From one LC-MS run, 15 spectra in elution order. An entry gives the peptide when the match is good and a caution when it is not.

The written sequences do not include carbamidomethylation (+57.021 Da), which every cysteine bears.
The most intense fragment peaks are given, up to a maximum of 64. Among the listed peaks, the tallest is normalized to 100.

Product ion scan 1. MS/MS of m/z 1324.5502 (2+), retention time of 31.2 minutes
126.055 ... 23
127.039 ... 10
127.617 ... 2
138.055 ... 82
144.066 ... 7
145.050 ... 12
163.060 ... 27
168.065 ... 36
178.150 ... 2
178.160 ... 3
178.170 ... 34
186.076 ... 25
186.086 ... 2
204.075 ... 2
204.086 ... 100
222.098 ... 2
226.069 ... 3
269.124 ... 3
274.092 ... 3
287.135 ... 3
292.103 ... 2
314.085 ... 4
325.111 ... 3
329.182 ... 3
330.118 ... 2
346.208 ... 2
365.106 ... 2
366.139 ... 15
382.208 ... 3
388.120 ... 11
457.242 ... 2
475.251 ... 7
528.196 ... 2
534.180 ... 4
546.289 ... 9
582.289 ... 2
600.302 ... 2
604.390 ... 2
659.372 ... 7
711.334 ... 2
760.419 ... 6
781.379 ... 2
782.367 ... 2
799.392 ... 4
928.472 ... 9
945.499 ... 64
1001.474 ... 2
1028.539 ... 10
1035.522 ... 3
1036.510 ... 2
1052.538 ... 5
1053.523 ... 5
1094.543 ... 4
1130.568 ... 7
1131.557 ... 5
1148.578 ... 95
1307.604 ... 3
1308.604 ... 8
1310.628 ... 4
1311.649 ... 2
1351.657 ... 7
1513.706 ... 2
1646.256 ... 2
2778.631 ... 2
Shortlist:
1) NATLAEQAK plus an N-glycan near 1703 Da; its composition is open, 90%
Measured neutral mass: 2647.086 Da
Ions assigned:
oxonium HexNAc: 204.086
Y1: 1148.578
oxonium HexNAc fragment: 138.055
Y0: 945.499
oxonium HexNAc-2H2O: 168.065
oxonium HexNAc-H2O: 186.076
oxonium HexHexNAc: 366.139
y5: 546.289
Y2: 1351.657
y6: 659.372
oxonium HexNAc fragment: 144.066
y4: 475.251
y7: 760.419
b8: 799.392
b3: 287.135
y3-NH3: 329.182
b3-H2O: 269.124
b4-H2O: 382.208
b6: 600.302
Y3: 1513.706
b2: 186.086
y3: 346.208
y4-H2O: 457.242
b8-NH3: 782.367
oxonium Hex2HexNAc: 528.196
b6-H2O: 582.289
b8-H2O: 781.379
b7-NH3: 711.334

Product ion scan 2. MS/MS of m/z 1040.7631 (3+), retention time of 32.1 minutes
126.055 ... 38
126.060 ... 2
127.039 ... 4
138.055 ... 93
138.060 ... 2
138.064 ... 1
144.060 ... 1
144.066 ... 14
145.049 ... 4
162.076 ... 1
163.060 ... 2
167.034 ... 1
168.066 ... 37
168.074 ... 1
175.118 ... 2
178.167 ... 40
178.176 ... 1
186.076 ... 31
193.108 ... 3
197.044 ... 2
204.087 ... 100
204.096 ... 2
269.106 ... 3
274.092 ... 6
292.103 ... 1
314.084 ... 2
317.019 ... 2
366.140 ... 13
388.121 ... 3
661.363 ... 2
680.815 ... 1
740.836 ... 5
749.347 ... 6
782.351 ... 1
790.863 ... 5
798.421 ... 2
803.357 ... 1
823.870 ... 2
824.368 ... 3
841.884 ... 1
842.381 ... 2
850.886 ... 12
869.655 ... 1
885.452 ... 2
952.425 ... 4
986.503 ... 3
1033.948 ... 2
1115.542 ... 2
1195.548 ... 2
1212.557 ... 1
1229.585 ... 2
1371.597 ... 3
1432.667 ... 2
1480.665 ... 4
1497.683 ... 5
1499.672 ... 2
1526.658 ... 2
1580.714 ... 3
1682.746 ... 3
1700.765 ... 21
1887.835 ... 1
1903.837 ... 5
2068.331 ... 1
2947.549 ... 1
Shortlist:
1) HMNETSHTQGSLR, glycosylated (about 1623 Da of glycan, composition uncertain), 90%
Measured neutral mass: 3119.267 Da
Ions assigned:
oxonium HexNAc: 204.087
oxonium HexNAc fragment: 138.055
oxonium HexNAc-2H2O: 168.066
oxonium HexNAc-H2O: 186.076
Y1: 1700.765
oxonium HexNAc fragment: 144.066
oxonium HexHexNAc: 366.140
Y1++: 850.886
Y0++: 749.347
Y0: 1497.683
Y2: 1903.837
Y2++: 952.425
b2: 269.106
y9: 986.503
y1: 175.118
y10: 1115.542
y6: 661.363
y7: 798.421
y11: 1229.585
y8: 885.452
y11-NH3: 1212.557
y12++: 680.815

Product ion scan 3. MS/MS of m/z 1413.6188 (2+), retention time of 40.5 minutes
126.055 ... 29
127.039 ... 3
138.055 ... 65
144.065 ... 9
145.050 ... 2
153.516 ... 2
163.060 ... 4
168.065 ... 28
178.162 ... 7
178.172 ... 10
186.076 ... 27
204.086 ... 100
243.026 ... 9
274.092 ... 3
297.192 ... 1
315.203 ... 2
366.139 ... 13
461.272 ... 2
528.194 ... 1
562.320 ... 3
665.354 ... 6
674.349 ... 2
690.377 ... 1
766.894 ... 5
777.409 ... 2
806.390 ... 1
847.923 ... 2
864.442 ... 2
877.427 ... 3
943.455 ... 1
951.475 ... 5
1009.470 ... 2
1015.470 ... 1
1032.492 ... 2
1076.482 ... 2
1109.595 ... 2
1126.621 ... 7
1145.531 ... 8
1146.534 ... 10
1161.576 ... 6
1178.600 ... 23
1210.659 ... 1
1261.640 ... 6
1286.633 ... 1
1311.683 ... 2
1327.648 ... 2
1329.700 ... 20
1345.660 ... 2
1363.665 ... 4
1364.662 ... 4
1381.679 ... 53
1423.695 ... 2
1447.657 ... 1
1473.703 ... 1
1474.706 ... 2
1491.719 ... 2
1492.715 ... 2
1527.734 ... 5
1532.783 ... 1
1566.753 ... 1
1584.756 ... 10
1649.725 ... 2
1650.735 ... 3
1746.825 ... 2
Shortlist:
1) LN[+1647.6132]SSSQTNSLK, 90%
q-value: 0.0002 | Measured neutral mass: 2825.223 Da
Ions assigned:
oxonium HexNAc: 204.086
oxonium HexNAc fragment: 138.055
Y1: 1381.679
oxonium HexNAc-2H2O: 168.065
oxonium HexNAc-H2O: 186.076
Y0: 1178.600
oxonium HexHexNAc: 366.139
Y2: 1584.756
oxonium HexNAc fragment: 144.065
Y1+Fuc: 1527.734
y9: 951.475
y5: 562.320
y8: 864.442
y7: 777.409
Y3: 1746.825
y4: 461.272
b10: 1032.492
b10-NH3: 1015.470
oxonium Hex2HexNAc: 528.194
y6: 690.377

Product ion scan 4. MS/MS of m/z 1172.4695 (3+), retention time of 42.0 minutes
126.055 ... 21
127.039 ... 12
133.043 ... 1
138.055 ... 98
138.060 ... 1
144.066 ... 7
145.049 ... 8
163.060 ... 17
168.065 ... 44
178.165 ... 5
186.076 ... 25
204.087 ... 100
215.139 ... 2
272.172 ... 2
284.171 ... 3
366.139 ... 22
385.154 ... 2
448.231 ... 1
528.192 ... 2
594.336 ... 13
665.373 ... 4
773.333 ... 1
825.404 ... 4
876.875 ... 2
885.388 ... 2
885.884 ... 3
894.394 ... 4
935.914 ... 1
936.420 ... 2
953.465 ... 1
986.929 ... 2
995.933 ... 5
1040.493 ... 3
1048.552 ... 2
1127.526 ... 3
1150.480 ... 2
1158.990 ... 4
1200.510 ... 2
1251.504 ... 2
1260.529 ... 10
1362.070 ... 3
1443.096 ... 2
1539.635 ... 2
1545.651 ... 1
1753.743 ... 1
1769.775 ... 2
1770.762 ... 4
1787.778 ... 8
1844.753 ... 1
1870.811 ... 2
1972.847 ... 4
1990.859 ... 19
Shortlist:
1) EICSGNSSQCAPNVHK carrying about 1728 Da of N-glycan of unsettled composition, 90%
Measured neutral mass: 3514.387 Da
Ions assigned:
oxonium HexNAc: 204.087
oxonium HexNAc fragment: 138.055
oxonium HexNAc-2H2O: 168.065
oxonium HexNAc-H2O: 186.076
oxonium HexHexNAc: 366.139
Y1: 1990.859
y5: 594.336
Y0: 1787.778
oxonium HexNAc fragment: 144.066
Y1++: 995.933
y6: 665.373
y7: 825.404
Y0++: 894.394
y10: 1127.526
y2: 284.171
y9: 1040.493
oxonium Hex2HexNAc: 528.192
b3-H2O: 385.154
a2: 215.139
imm. C(cam): 133.043
y14: 1545.651
internal PNVH: 448.231
y8: 953.465
y14++: 773.333

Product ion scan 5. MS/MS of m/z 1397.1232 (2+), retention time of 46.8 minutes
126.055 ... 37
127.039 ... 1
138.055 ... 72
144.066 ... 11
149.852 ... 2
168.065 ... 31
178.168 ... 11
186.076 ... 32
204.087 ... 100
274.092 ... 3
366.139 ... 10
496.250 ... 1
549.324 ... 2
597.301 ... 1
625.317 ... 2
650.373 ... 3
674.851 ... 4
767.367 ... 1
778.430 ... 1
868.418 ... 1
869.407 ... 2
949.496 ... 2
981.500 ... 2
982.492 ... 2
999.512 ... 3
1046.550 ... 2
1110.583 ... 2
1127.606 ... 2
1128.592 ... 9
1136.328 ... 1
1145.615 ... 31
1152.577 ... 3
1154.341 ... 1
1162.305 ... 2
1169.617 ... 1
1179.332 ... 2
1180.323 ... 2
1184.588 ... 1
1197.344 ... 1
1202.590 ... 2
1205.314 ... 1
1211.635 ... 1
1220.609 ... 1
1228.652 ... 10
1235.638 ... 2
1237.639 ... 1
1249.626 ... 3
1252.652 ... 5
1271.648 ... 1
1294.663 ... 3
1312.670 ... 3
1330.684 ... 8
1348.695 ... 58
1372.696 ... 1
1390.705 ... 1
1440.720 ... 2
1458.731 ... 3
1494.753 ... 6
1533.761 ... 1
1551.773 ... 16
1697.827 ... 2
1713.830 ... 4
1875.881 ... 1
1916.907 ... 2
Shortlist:
1) VPGN[+1647.6132]QTSTTLK, 90%
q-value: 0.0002 | Measured neutral mass: 2792.232 Da
Ions assigned:
oxonium HexNAc: 204.087
oxonium HexNAc fragment: 138.055
Y1: 1348.695
oxonium HexNAc-H2O: 186.076
oxonium HexNAc-2H2O: 168.065
Y0: 1145.615
Y2: 1551.773
oxonium HexNAc fragment: 144.066
oxonium HexHexNAc: 366.139
Y1+Fuc: 1494.753
Y3: 1713.830
Y1++: 674.851
b10: 999.512
y6: 650.373
y10: 1046.550
Y2+Fuc: 1697.827
b10-NH3: 982.492
b9-NH3: 869.407
b10-H2O: 981.500
y5: 549.324
y9: 949.496
b5: 496.250
b8-H2O: 767.367
y7: 778.430
b6: 597.301
Y4: 1875.881
b9-H2O: 868.418

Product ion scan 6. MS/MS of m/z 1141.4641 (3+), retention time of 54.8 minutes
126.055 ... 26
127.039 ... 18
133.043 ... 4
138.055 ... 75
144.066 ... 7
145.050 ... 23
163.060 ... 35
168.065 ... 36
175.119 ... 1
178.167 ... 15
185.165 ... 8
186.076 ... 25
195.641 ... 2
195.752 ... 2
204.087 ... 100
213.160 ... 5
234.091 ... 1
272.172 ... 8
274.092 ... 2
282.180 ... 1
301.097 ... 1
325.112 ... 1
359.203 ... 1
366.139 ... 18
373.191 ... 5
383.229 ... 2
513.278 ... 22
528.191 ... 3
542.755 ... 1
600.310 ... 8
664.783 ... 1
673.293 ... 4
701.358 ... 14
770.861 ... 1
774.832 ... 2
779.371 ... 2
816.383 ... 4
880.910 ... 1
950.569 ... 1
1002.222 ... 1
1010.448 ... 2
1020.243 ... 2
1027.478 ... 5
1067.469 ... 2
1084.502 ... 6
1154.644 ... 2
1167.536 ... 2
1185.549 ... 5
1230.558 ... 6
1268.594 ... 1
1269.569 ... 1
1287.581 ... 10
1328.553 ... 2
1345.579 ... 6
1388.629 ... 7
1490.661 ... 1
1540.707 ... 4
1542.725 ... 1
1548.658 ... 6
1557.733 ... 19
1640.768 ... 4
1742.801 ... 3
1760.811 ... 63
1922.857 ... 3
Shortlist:
1) VICTGPN[+1864.6342]DTSPGSPR, 90%
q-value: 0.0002 | Measured neutral mass: 3421.370 Da
Ions assigned:
oxonium HexNAc: 204.087
oxonium HexNAc fragment: 138.055
Y1: 1760.811
oxonium HexNAc-2H2O: 168.065
oxonium HexNAc-H2O: 186.076
y5: 513.278
Y0: 1557.733
oxonium HexHexNAc: 366.139
y7: 701.358
y2: 272.172
y6: 600.310
a2: 185.165
oxonium HexNAc fragment: 144.066
y11: 1084.502
y13: 1345.579
y10: 1027.478
b3: 373.191
b2: 213.160
y12: 1185.549
imm. C(cam): 133.043
y13++: 673.293
y8: 816.383
oxonium Hex2HexNAc: 528.191
y12-H2O: 1167.536
Y0++: 779.371
y13-NH3: 1328.553
y11-NH3: 1067.469
y10-NH3: 1010.448
y3: 359.203
y11++: 542.755
Y1++: 880.910
y1: 175.119
y13-NH3++: 664.783

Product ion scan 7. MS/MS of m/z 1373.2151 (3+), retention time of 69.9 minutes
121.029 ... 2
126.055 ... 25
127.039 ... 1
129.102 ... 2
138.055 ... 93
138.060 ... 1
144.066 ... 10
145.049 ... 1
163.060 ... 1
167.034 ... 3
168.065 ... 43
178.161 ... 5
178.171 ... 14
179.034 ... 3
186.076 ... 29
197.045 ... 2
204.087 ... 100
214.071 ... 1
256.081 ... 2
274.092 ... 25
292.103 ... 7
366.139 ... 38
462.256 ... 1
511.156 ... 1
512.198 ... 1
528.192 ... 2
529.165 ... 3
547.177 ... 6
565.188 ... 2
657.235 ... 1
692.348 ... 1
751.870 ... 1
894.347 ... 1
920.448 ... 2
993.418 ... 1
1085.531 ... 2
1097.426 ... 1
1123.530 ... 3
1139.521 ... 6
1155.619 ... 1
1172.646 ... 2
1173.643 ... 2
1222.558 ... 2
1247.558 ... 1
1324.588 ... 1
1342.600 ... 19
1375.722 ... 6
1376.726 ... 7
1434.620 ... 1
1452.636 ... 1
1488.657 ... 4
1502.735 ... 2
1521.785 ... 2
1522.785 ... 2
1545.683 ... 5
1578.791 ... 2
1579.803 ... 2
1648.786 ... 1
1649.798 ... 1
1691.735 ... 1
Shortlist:
1) GENFTETDVK carrying about 2977 Da of N-glycan of unsettled composition, taking the precursor as the M+1 isotope peak, 90%
Measured neutral mass: 4116.623 Da
Ions assigned:
oxonium HexNAc: 204.087
oxonium HexNAc fragment: 138.055
oxonium HexNAc-2H2O: 168.065
oxonium HexHexNAc: 366.139
oxonium HexNAc-H2O: 186.076
oxonium NeuAc-H2O: 274.092
Y1: 1342.600
oxonium HexNAc fragment: 144.066
oxonium NeuAc: 292.103
Y0: 1139.521
Y2: 1545.683
Y1+Fuc: 1488.657
y1-H2O: 129.102
oxonium Hex2HexNAc: 528.192
b8: 894.347
oxonium HexHexNAcFuc: 512.198
y6: 692.348
b9: 993.418
oxonium HexHexNAcNeuAc: 657.235
y4: 462.256
Y2+Fuc: 1691.735

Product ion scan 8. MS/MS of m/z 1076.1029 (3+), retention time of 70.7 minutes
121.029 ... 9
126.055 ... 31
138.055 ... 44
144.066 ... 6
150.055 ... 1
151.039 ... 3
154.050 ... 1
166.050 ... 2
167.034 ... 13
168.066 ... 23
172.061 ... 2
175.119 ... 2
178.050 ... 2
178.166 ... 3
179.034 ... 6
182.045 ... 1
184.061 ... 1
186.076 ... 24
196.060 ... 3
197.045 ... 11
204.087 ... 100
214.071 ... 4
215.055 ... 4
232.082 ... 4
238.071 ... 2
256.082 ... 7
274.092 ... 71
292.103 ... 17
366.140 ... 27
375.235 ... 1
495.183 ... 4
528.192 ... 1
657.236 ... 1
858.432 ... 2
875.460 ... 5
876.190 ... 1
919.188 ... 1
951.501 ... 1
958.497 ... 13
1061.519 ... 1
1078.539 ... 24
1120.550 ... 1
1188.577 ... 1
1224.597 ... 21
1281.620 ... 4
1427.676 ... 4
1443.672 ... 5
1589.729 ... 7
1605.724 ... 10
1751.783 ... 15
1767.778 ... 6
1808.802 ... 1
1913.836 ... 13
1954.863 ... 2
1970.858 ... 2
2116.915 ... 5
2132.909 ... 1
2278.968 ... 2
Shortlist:
1) GTDN[+2350.8304]ITVR, 90%
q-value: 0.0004 | Measured neutral mass: 3225.287 Da
Ions assigned:
oxonium HexNAc: 204.087
oxonium NeuAc-H2O: 274.092
oxonium HexNAc fragment: 138.055
oxonium HexHexNAc: 366.140
Y1: 1078.539
oxonium HexNAc-H2O: 186.076
oxonium HexNAc-2H2O: 168.066
Y1+Fuc: 1224.597
oxonium NeuAc: 292.103
Y4: 1605.724
Y5: 1767.778
oxonium HexNAc fragment: 144.066
Y3: 1443.672
Y0: 875.460
Y2+Fuc: 1427.676
Y2: 1281.620
y1: 175.119
oxonium HexHexNAcNeuAc: 657.236
y3: 375.235
oxonium Hex2HexNAc: 528.192

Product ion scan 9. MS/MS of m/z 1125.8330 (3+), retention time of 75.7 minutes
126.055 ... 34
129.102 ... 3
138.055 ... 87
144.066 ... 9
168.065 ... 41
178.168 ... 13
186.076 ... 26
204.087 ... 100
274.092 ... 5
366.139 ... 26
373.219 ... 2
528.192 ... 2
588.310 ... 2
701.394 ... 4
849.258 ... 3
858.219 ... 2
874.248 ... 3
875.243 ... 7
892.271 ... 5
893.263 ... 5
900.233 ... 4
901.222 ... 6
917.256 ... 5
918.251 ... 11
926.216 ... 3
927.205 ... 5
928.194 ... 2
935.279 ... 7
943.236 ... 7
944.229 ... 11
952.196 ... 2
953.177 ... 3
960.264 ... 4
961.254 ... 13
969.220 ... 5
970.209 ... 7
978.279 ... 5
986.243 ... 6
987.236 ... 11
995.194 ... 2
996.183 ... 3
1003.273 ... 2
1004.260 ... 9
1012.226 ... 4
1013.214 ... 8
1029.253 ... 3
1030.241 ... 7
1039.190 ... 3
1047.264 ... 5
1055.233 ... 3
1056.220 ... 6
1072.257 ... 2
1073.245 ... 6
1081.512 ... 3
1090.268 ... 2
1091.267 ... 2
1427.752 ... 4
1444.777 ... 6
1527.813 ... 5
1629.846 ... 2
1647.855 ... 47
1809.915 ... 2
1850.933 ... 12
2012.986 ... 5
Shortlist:
1) ANSTGTLVITNPTR, glycosylated (about 1931 Da of glycan, composition uncertain), 90%
Measured neutral mass: 3374.477 Da
Ions assigned:
oxonium HexNAc: 204.087
oxonium HexNAc fragment: 138.055
Y1: 1647.855
oxonium HexNAc-2H2O: 168.065
oxonium HexNAc-H2O: 186.076
oxonium HexHexNAc: 366.139
Y2: 1850.933
oxonium HexNAc fragment: 144.066
Y0: 1444.777
Y3: 2012.986
y6: 701.394
y3: 373.219
y5: 588.310
oxonium Hex2HexNAc: 528.192

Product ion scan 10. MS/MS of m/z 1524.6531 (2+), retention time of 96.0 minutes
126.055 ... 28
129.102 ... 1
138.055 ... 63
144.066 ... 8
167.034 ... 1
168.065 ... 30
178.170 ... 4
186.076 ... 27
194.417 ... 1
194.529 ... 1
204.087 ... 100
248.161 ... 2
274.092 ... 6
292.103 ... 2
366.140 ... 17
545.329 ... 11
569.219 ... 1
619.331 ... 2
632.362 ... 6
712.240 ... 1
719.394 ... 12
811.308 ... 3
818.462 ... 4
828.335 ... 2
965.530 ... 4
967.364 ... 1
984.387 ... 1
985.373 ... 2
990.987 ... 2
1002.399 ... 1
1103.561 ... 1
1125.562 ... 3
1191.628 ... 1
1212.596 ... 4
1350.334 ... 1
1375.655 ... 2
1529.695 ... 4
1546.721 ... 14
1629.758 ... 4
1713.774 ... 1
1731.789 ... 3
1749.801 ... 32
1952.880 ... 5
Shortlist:
1) GNYSCFVSSPSITK, glycosylated (about 1502 Da of glycan, composition uncertain), 90%
Measured neutral mass: 3047.292 Da
Ions assigned:
oxonium HexNAc: 204.087
oxonium HexNAc fragment: 138.055
Y1: 1749.801
oxonium HexNAc-2H2O: 168.065
oxonium HexNAc-H2O: 186.076
oxonium HexHexNAc: 366.140
Y0: 1546.721
y7: 719.394
y5: 545.329
oxonium HexNAc fragment: 144.066
y6: 632.362
Y2: 1952.880
y8: 818.462
y11: 1212.596
y9: 965.530
b7-NH3: 811.308
y10: 1125.562
b7: 828.335
y2: 248.161
y12: 1375.655
b9-NH3: 985.373
b9: 1002.399
b6-NH3: 712.240
y1-H2O: 129.102
b9-H2O: 984.387

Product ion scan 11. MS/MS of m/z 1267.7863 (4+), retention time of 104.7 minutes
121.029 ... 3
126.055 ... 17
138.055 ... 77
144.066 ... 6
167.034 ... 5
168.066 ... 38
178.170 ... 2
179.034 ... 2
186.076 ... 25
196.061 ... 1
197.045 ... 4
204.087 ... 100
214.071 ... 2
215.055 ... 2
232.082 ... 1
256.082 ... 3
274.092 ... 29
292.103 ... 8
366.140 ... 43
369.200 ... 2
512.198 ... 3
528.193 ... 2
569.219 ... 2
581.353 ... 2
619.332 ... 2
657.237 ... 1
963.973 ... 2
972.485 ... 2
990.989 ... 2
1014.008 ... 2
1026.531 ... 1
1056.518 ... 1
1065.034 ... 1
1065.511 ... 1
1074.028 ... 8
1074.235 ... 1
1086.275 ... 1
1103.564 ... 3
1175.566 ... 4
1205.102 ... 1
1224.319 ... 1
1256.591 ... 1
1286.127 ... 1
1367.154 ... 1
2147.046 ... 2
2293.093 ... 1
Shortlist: unidentified
Measured neutral mass: 5067.116 Da

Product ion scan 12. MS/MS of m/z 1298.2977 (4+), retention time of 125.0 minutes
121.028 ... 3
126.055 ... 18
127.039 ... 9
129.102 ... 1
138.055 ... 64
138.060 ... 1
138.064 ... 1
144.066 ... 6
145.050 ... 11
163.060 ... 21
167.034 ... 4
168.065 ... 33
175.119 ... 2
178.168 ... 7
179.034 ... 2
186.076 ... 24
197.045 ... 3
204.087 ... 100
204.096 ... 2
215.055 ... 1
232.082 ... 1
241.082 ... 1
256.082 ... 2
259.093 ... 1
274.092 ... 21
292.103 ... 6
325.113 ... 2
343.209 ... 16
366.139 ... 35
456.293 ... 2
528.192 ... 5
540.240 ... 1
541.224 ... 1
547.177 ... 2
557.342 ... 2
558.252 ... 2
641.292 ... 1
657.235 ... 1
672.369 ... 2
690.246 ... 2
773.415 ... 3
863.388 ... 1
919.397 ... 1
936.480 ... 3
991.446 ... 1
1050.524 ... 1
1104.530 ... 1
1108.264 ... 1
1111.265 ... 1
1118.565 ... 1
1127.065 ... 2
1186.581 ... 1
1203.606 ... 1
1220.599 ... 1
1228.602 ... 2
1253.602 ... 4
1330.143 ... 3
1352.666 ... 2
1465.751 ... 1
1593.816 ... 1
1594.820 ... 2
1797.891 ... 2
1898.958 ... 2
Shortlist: none found
Measured neutral mass: 5189.162 Da

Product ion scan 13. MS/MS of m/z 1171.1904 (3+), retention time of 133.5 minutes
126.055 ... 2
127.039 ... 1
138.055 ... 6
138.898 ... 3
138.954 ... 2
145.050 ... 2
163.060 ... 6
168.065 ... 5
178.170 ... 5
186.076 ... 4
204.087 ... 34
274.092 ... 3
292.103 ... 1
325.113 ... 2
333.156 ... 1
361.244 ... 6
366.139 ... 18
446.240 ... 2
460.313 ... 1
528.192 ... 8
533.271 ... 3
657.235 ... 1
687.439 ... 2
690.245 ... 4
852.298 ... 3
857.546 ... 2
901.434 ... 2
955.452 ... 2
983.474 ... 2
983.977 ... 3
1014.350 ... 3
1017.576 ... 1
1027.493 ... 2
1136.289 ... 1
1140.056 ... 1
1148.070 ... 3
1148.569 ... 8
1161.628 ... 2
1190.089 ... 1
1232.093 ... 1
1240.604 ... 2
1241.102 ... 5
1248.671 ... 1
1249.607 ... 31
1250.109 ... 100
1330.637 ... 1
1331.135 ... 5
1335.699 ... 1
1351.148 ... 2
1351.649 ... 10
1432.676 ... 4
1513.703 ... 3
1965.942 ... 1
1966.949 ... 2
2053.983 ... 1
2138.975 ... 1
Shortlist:
1) AFNISPNDTSSGSCGINLVTLK plus an N-glycan near 1216 Da; its composition is open, 90%
Measured neutral mass: 3510.549 Da
Ions assigned:
oxonium HexNAc: 204.087
Y1++: 1249.607
oxonium HexHexNAc: 366.139
oxonium Hex2HexNAc: 528.192
oxonium HexNAc fragment: 138.055
y3: 361.244
oxonium HexNAc-2H2O: 168.065
oxonium HexNAc-H2O: 186.076
b5: 533.271
Y0++: 1148.070
Y2++: 1351.148
b4: 446.240
y6: 687.439
y11: 1161.628
y8: 857.546
y4: 460.313
y12: 1248.671
y9: 1017.576
b3: 333.156
y13: 1335.699

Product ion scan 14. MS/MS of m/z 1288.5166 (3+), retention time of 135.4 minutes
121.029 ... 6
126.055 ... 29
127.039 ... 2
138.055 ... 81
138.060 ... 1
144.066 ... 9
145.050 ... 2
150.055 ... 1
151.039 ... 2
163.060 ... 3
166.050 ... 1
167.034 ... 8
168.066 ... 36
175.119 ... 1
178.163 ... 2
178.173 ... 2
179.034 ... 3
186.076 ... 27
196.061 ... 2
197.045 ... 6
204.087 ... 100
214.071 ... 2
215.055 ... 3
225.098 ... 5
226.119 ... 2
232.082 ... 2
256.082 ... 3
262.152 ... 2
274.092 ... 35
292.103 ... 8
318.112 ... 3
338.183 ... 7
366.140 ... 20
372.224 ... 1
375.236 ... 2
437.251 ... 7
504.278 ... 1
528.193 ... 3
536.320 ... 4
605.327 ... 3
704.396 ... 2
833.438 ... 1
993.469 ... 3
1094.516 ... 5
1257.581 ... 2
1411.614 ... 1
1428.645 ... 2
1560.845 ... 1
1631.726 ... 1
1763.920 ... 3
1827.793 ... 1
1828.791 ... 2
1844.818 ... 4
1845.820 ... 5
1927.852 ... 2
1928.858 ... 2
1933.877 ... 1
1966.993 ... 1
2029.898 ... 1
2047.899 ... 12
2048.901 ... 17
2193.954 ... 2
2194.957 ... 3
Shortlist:
1) DAMVGN[+2018.7084]YTCEVTELSR, 90%
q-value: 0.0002 | Measured neutral mass: 3862.528 Da
Ions assigned:
oxonium HexNAc: 204.087
oxonium HexNAc fragment: 138.055
oxonium HexNAc-2H2O: 168.066
oxonium NeuAc-H2O: 274.092
oxonium HexNAc-H2O: 186.076
oxonium HexHexNAc: 366.140
Y1 M+1: 2048.901
Y1: 2047.899
oxonium HexNAc fragment: 144.066
oxonium NeuAc: 292.103
Y0 M+1: 1845.820
y9: 1094.516
Y0: 1844.818
Y1+Fuc M+1: 2194.957
y5: 605.327
b3: 318.112
y8: 993.469
oxonium Hex2HexNAc: 528.193
y3: 375.236
y10: 1257.581
y6: 704.396
Y1+Fuc: 2193.954
y2: 262.152
y12: 1428.645
y1: 175.119
y4: 504.278
y7: 833.438
y12-NH3: 1411.614

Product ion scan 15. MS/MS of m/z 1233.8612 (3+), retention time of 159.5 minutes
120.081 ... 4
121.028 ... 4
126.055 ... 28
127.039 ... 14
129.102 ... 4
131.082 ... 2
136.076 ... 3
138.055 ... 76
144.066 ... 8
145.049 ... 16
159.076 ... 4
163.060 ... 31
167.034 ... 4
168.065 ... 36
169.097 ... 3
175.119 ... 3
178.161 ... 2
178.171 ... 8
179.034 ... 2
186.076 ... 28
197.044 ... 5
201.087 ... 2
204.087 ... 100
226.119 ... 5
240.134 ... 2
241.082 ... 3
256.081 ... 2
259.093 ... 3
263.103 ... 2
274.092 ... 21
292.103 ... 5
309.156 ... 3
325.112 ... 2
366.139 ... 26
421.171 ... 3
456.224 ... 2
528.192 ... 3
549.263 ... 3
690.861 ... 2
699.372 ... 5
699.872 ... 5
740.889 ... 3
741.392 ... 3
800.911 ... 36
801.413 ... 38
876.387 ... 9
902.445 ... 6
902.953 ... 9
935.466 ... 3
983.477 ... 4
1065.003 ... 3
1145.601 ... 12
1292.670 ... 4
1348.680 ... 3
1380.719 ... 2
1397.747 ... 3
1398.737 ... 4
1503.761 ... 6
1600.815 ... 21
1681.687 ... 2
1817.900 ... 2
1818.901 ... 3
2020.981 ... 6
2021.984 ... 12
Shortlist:
1) SAFDPPNFPICLLGNR plus an N-glycan near 1882 Da; its composition is open, 90%
Measured neutral mass: 3698.562 Da
Ions assigned:
oxonium HexNAc: 204.087
oxonium HexNAc fragment: 138.055
oxonium HexNAc-2H2O: 168.065
oxonium HexNAc-H2O: 186.076
oxonium HexHexNAc: 366.139
oxonium NeuAc-H2O: 274.092
Y1 M+1: 2021.984
b8: 876.387
oxonium HexNAc fragment: 144.066
Y1: 2020.981
oxonium NeuAc: 292.103
y12++ M+1: 699.872
y12++: 699.372
imm. F: 120.081
b2: 159.076
b4: 421.171
y12: 1397.747
y1: 175.119
internal PPN: 309.156
Y0 M+1: 1818.901
oxonium Hex2HexNAc: 528.192
internal PPNF: 456.224
internal FD: 263.103
Y0: 1817.900
a2: 131.082
y12-NH3++: 690.861
y12-NH3: 1380.719

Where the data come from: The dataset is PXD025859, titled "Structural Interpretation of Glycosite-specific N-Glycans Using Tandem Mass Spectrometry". The study develops StrucGP, an algorithm for interpreting site-specific N-glycan structures on intact glycopeptides from tandem mass spectra. Intact glycopeptides from mouse brain, Drosophila cells and a mixture of four standard glycoproteins were analysed, using different combinations of desalting and enrichment columns and exoglycosidase digestions (sialidase, fucosidase, hexosaminidase, galactosidase) to validate the structure assignments. Recorded for this sample: organism: Mus musculus; material: brain; treatment: untreated; extract: C18 desalting, MAX then HILIC glycopeptide enrichment. Cleaved with trypsin. These are HCD spectra acquired on Orbitrap Fusion Lumos.